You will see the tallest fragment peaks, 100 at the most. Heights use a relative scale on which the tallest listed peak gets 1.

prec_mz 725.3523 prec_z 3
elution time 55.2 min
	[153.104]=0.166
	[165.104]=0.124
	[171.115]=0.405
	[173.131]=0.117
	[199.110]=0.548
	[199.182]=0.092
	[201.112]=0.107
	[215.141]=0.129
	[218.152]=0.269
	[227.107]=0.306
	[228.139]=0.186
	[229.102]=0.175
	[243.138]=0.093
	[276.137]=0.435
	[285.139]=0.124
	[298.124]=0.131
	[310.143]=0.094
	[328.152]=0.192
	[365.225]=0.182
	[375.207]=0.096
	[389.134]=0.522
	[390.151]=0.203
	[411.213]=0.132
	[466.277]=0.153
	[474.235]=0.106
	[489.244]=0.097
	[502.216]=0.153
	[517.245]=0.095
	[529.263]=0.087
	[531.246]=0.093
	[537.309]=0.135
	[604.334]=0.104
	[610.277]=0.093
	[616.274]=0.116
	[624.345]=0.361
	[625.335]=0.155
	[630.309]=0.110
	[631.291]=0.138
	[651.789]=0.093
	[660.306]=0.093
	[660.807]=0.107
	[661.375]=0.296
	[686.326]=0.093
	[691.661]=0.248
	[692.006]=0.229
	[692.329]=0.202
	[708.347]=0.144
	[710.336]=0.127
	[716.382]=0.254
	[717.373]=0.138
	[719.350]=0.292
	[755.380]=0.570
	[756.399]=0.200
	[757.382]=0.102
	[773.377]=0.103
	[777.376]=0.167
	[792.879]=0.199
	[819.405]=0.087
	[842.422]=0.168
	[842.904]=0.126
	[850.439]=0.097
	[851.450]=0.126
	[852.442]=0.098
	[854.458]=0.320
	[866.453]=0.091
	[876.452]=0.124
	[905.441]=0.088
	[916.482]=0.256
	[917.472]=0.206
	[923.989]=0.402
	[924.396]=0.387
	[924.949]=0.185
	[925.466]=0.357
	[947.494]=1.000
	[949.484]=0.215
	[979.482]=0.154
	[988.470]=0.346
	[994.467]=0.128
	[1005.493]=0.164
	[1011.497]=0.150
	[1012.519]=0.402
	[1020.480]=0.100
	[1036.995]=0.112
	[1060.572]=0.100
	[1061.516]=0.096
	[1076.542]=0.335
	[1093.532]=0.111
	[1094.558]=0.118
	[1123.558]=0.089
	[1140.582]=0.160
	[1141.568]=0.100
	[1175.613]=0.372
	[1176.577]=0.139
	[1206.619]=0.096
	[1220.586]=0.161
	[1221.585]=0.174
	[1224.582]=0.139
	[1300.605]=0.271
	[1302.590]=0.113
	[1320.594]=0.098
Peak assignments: y7 (755.380); b2 (199.110); a2 (171.115); y10 (1012.519); y6 (624.345); y9 (925.466); y17^2 (988.470); y8 (854.458); prec-H2O^3 (719.350); y12 (1300.605); y2 (218.152); y18^3 (691.661); y14^2 (792.879); b3 (328.152); y3 (365.225); y15^2 (842.422); y11 (1140.582); y4 (466.277); y5 (537.309); y13-H2O^2 (710.336); b10-H2O^2 (616.274); b11-H2O (1302.590); y18^2 (1036.995); b11^2 (660.807); b11 (1320.594); PEYV internal (489.244); b3-H2O (310.143); b11-H2O^2 (651.789); y11-NH3 (1123.558)
ID: TPEYVFHC(+57.02)QSAVMSATFAK
Estimated confidence: 0.99
Modified residues: carbamidomethylation on C8
Formula: C97H144N24O29S2
Calculated mass: 2172.9972 Da
Explained intensity: 35%
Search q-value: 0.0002
Precursor neutral mass: 2173.035 Da

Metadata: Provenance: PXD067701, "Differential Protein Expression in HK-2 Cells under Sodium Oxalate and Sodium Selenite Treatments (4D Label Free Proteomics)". Origin (species): Homo sapiens. The enzyme used for digestion was trypsin. Instrument: Q Exactive (fragmentation by HCD).